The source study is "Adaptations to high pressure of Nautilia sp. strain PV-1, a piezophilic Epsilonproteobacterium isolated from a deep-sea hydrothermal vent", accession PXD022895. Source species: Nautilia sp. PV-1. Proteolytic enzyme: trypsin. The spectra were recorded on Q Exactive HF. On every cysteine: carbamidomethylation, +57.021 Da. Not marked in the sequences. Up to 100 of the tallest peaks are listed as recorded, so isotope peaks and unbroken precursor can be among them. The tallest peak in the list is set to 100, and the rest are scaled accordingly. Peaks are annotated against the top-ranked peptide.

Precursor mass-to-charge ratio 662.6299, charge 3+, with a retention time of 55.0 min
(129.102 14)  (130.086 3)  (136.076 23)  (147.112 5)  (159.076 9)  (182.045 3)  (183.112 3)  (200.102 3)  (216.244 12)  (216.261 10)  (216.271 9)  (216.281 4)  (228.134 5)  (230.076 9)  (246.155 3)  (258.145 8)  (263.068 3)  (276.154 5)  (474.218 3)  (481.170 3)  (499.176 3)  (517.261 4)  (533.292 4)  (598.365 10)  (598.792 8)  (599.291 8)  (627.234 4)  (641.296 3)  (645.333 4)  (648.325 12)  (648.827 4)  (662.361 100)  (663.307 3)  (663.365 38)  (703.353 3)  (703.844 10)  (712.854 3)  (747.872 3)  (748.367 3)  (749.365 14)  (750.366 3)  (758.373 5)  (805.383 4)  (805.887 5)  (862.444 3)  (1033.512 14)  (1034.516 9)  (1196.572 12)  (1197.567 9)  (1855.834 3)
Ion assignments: 129.102 y1-H2O, 130.086 y1-NH3, 136.076 immonium Y, 147.112 y1, 200.102 internal AQ, 228.134 internal QV, 230.076 b3, 258.145 y2-H2O, 263.068 internal DM(ox), 276.154 y2, 474.218 internal TDKE, 499.176 b6-CH4SO, 517.261 y9 2+, 533.292 y4, 598.792 y10 2+, 599.291 y10 2+ isotope, 627.234 b7-CH4SO, 641.296 prec-CH4SO 3+, 648.325 y5, 703.353 y12-H2O 2+, 703.844 y12-NH3 2+, 747.872 y13 2+, 748.367 y13 2+ isotope, 749.365 y6, 750.366 y6 isotope, 805.383 y14 2+, 805.887 y14 2+ isotope, 862.444 y7, 1033.512 y9, 1034.516 y9 isotope, 1196.572 y10, 1197.567 y10 isotope
Leading candidate: GGDM(ox)DAQVYGNLTDKEEK
Confidence in the match: 99%
Theoretical neutral mass: 1984.8684 Da
Source protein: Polyribonucleotide nucleotidyltransferase (NAMH_0858, B9L9F3)
Order not shown by the fragments: G1-D3, A6-V8, G10-N11, K15-E16